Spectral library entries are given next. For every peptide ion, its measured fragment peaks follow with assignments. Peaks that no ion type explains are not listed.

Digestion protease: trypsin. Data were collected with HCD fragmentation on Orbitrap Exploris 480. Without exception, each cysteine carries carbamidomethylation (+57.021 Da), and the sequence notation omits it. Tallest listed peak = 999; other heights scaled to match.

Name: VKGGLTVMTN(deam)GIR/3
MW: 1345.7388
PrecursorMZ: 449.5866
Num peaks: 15
112.09 96 imm(R-NH3)
158.09 150 y1-NH3
175.12 879 y1
228.13 815 int. GGL
281.15 90 y5(2+)
329.18 111 int. GGLT
345.22 801 y3
443.22 97 y4-NH3
460.25 650 y4
538.33 219 b6-H2O
556.34 232 b6
561.30 999 y5
655.41 257 b7
674.32 215 y6-H2O
692.34 392 y6
Probability correct: 98%

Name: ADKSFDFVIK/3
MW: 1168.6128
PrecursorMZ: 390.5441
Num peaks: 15
120.08 999 imm(F)
129.10 591 y1-H2O
130.09 196 y1-NH3
147.11 428 y1
159.08 43 a2
242.18 41 y2-H2O
260.19 209 y2
350.13 35 int. SFD
359.27 87 y3
402.19 31 b4
478.23 32 int. DKSF
506.33 60 y4
621.35 34 y5
664.29 62 b6
855.45 67 y7
Probability correct: 99%

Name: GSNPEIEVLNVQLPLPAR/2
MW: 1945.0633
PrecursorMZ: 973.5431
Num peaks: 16
175.12 369 y1
259.10 143 b3
326.18 172 y3-NH3
343.21 294 y3
468.17 166 b5-NH3
469.23 305 int. PEIE
553.34 731 y5
568.30 165 int. PEIEV
666.43 234 y6
794.50 357 y7
893.55 278 y8
1007.60 825 y9
1120.68 922 y10
1219.77 497 y11
1348.79 999 y12
1461.89 374 y13
Probability correct: 99%